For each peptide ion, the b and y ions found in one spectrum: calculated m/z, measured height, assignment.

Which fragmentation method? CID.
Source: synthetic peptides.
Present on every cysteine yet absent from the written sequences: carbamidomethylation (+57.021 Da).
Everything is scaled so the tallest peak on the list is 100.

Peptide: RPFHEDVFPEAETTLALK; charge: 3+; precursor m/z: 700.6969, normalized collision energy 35
536.798 = 100 [y10²⁺]
1072.589 = 62 [y10]
514.751 = 62 [b8²⁺]
1028.495 = 44 [b8]
441.217 = 41 [b7²⁺]
610.332 = 30 [y11²⁺]
391.683 = 26 [b6²⁺]
881.426 = 19 [b7]
846.493 = 17 [y8]
627.799 = 16 [b10²⁺]
663.317 = 13 [b11²⁺]
538.288 = 12 [b4]
775.456 = 10 [y7]
920.947 = 9 [b16²⁺]
975.536 = 8 [y9]
977.489 = 7 [b17²⁺]
782.358 = 7 [b6]
923.965 = 7 [y16²⁺]
1219.657 = 6 [y11]
563.277 = 6 [b9²⁺]
727.839 = 6 [b12²⁺]
646.413 = 5 [y6]
850.430 = 4 [y15²⁺]
254.161 = 3 [b2]
545.366 = 3 [y5]
885.428 = 3 [b15²⁺]
778.362 = 3 [b13²⁺]
828.886 = 2 [b14²⁺]
334.169 = 2 [b5²⁺]
667.331 = 2 [b5]
331.234 = 1 [y3]
444.318 = 1 [y4]
401.230 = 1 [b3]
1318.725 = 1 [y12]
260.197 = 1 [y2]
659.866 = 1 [y12²⁺]
781.901 = 1 [y14²⁺]
1254.590 = 1 [b10]
717.380 = 1 [y13²⁺]
972.491 = 1 [y17²⁺]
1433.752 = 1 [y13]
269.648 = 1 [b4²⁺]
488.271 = 1 [y9²⁺]
1125.548 = 1 [b9]
388.232 = 1 [y7²⁺]
1562.795 = 1 [y14]
1325.627 = 1 [b11]
273.186 = 1 [y5²⁺]
201.118 = 1 [b3²⁺]

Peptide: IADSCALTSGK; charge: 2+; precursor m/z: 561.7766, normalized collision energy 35
938.425 = 100 [y9]
392.214 = 27 [y4]
823.398 = 24 [y8]
1009.462 = 20 [y10]
736.366 = 18 [y7]
576.335 = 15 [y6]
505.235 = 15 [y10²⁺]
505.298 = 15 [y5]
185.128 = 14 [b2]
291.166 = 13 [y3]
731.339 = 10 [b7]
300.155 = 9 [b3]
469.716 = 6 [y9²⁺]
547.218 = 6 [b5]
618.255 = 6 [b6]
387.187 = 5 [b4]
832.387 = 5 [b8]
204.134 = 3 [y2]
919.419 = 1 [b9]
976.440 = 1 [b10]
412.203 = 1 [y8²⁺]
368.687 = 1 [y7²⁺]
288.671 = 1 [y6²⁺]

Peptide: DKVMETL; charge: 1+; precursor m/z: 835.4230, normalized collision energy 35
704.328 = 100 [b6]
603.281 = 92 [b5]
474.238 = 30 [b4]
720.396 = 22 [y6]
343.198 = 15 [b3]
592.301 = 9 [y5]
493.233 = 7 [y4]
362.192 = 6 [y3]
244.129 = 2 [b2]
233.150 = 1 [y2]